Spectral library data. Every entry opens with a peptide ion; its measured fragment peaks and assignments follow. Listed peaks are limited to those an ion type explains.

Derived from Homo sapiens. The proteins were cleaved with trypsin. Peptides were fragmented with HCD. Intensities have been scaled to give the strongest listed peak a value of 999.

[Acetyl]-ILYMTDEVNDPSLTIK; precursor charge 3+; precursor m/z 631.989
[129.102,599] "y1-18" / [130.086,405] "y1-17" / [136.075,513] "immonium Y" / [147.112,646] "y1" / [260.197,173] "y2" / [300.119,189] "internal DPS" / [361.244,289] "y3" / [399.223,230] "internal PSLT" / [561.358,184] "y5" / [563.288,444] "b4"
[658.411,999] "y6" / [773.438,365] "y7" / [779.361,245] "b6" / [887.479,546] "y8" / [908.403,187] "b7"
Estimated confidence: 99%

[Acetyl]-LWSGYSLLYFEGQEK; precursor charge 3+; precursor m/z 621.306
[129.102,92] "y1-18" / [136.076,999] "immonium Y" / [147.113,55] "y1" / [159.092,82] "immonium W" / [186.087,182] "internal GQ" / [249.123,59] "internal FE-28" / [258.145,171] "y2-18" / [276.155,50] "y2" / [277.118,150] "internal FE" / [283.145,224] "internal YF-28"
[297.118,166] "internal EGQ-18" / [311.137,60] "internal YF" / [314.186,202] "a2" / [315.129,48] "internal EGQ" / [324.171,182] "b2-18" / [342.181,187] "b2" / [369.173,56] "y6^2" / [387.190,51] "y3-17" / [411.201,48] "b3-18" / [429.212,59] "b3"
[461.236,372] "y4" / [468.227,86] "b4-18" / [486.232,58] "b4" / [572.274,49] "y5-18" / [590.281,280] "y5" / [718.321,163] "b6-18" / [737.346,401] "y6" / [900.412,304] "y7"
Estimated confidence: 99%

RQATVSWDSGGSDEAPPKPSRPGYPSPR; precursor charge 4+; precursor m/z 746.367
[159.092,110] "immonium W" / [389.144,63] "internal SWD" / [457.252,50] "b4" / [479.265,478] "y13^3" / [502.944,160] "y14^3" / [545.959,54] "y15^3" / [556.321,256] "b5" / [613.312,48] "y17^3" / [632.319,79] "y18^3" / [643.353,205] "b6"
[651.328,80] "y19^3" / [669.868,180] "y12^2" / [674.305,54] "b13^2" / [680.337,145] "y20^3" / [718.395,999] "y13^2" / [738.821,82] "b14^2" / [741.872,174] "precursor-18^4" / [742.115,353] "precursor-17^4" / [753.913,223] "y14^2" / [818.434,142] "y15^2"
[829.434,109] "b7" / [875.949,161] "y16^2" / [919.464,109] "y17^2" / [944.461,167] "b8" / [947.973,109] "y18^2" / [976.485,150] "y19^2" / [1020.003,141] "y20^2" / [1031.492,67] "b9" / [1077.516,74] "y21^2" / [1547.669,68] "b15"
Estimated confidence: 99%